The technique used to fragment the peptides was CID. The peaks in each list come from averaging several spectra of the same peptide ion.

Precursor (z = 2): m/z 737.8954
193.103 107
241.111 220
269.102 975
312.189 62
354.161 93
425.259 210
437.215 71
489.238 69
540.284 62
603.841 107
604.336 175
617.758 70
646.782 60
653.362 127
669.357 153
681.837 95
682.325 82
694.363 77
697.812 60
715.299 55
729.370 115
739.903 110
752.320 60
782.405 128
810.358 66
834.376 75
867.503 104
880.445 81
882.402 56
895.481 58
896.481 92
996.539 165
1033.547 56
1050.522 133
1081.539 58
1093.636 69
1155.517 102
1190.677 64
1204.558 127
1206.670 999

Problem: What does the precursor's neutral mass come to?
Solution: In daltons, 1473.776, from (m/z − 1.00728) × 2.

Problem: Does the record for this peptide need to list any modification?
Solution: No, none to report.

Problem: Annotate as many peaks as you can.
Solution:
- 241.111: a2
- 269.102: b2
- 312.189: internal PLT
- 425.259: y3
- 540.284: y4
- 603.841: y10^2
- 653.362: y5
- 669.357: y11^2
- 729.370: precursor-NH3^2
- 782.405: y6
- 895.481: y7
- 996.539: y8
- 1050.522: b9
- 1206.670: y10

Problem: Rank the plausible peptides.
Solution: HMPLTIELDLHR
Confidence in the match: 99%

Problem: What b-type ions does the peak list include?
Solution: b2 and b9.